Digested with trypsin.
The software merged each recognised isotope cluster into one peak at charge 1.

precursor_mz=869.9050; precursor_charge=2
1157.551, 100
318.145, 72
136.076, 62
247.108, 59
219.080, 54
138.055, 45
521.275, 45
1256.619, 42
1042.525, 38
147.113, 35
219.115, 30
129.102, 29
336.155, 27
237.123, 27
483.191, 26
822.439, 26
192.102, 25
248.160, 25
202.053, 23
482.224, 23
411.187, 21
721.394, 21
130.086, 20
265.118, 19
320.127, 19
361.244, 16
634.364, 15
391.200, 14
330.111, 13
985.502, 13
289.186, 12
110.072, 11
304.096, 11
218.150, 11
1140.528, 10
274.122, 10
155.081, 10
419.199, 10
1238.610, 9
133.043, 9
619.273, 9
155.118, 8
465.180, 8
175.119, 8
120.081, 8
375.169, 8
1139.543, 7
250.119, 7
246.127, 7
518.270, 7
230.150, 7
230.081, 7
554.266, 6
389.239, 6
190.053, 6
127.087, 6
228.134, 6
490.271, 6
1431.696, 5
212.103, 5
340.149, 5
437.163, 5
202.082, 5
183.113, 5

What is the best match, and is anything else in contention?
YTAM[+15.9949]VN[+0.9840]GYTSLC[+57.0215]LTK
Estimated probability: 99%
Close rivals: none found

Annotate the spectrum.
147.113 is y(1), 248.160 is y(2), 361.244 is y(3), 521.275 is y(4), 634.364 is y(5), 721.394 is y(6), 822.439 is y(7), 985.502 is y(8), 1042.525 is y(9), 1157.551 is y(10), 1256.619 is y(11), 265.118 is b(2), 336.155 is b(3), 483.191 is b(4), 129.102 is y(1)-H2O, 130.086 is y(1)-NH3, 230.150 is y(2)-H2O, 1139.543 is y(10)-H2O, 1140.528 is y(10)-NH3, 1238.610 is y(11)-H2O, 247.108 is b(2)-H2O, 318.145 is b(3)-H2O, 465.180 is b(4)-H2O, 237.123 is a(2), 219.080 is AM[+15.9949] internal, 246.127 is LC[+57.0215]-CO internal, 274.122 is LC[+57.0215] internal, 320.127 is TAM[+15.9949] internal, 375.169 is C[+57.0215]LT internal, 133.043 is imm(C(cam)), 136.076 is imm(Y)

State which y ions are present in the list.
y1, y2, y3, y4, y5, y6, y7, y8, y9, y10 and y11.

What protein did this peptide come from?
Adenylosuccinate synthetase (LOC118275336, A0A2H1W6Y8, Spodoptera frugiperda), residues 347 to 361.

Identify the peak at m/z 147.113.
Peak at m/z 147.113, assigned y(1): the last residue (K), charge 1+.